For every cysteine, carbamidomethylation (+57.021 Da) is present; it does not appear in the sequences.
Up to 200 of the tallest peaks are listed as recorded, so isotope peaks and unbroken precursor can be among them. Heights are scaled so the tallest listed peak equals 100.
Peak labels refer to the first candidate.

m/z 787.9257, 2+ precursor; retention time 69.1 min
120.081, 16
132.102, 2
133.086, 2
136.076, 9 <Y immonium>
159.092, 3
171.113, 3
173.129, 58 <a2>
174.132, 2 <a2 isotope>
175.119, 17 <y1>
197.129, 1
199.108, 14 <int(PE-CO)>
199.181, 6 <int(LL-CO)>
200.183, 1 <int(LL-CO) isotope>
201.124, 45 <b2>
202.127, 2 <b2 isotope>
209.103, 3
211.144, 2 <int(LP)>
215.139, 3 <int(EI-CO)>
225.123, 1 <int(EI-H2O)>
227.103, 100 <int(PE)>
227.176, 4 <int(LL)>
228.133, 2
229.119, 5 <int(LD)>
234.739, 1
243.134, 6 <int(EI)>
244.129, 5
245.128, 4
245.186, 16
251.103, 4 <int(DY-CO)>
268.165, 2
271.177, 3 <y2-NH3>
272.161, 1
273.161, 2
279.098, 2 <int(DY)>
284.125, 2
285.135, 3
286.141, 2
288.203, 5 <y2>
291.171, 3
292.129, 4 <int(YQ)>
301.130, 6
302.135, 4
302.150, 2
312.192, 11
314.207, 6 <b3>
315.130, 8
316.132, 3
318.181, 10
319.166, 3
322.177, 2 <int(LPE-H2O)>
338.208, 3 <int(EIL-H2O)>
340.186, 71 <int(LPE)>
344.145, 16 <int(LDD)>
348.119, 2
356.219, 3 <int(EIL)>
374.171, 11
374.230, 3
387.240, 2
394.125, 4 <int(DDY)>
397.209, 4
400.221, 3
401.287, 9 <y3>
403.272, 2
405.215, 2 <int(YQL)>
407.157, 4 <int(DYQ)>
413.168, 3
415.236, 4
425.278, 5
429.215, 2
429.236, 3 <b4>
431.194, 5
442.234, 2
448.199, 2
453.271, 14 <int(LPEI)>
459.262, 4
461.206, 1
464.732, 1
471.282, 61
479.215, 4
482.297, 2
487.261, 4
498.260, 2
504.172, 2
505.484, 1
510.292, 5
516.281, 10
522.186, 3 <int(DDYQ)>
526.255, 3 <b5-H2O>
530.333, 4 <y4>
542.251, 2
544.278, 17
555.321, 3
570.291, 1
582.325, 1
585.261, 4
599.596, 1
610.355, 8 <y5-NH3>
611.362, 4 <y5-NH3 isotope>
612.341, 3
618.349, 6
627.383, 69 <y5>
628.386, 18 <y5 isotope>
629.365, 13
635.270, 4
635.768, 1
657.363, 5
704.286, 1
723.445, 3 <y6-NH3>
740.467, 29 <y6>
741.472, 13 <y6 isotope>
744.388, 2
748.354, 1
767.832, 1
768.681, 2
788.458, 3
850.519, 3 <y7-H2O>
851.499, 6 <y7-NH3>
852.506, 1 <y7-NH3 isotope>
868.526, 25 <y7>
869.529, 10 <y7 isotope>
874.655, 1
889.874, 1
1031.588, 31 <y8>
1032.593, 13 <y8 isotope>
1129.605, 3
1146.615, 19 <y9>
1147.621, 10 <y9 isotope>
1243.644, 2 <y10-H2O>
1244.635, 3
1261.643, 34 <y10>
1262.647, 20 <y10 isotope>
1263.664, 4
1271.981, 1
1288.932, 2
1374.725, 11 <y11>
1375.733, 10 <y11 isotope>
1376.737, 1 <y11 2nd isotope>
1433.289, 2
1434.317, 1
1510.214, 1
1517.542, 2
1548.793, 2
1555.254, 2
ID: SLLDDYQLPEILR
Match confidence: 99%
Molecular formula: C71H115N17O23; Calculated monoisotopic mass: 1573.8352 Da; Explained intensity: 68%; Bond coverage: 11 of 12; Protein: ATP-dependent DNA/RNA helicase DHX36 (DHX36, Q9H2U1); Protein positions: 621-633; Protein's organism: Homo sapiens; Observed mass: 1573.837 Da

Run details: The analysed material came from Homo sapiens. Recorded for this sample: clinical group: histologically normal; time: adult; material: monocytes; extract: basic reversed-phase peptide fractionation; method: basic reversed-phase fractionation, LTQ Orbitrap Elite; fraction: 21. Fragmentation | HCD.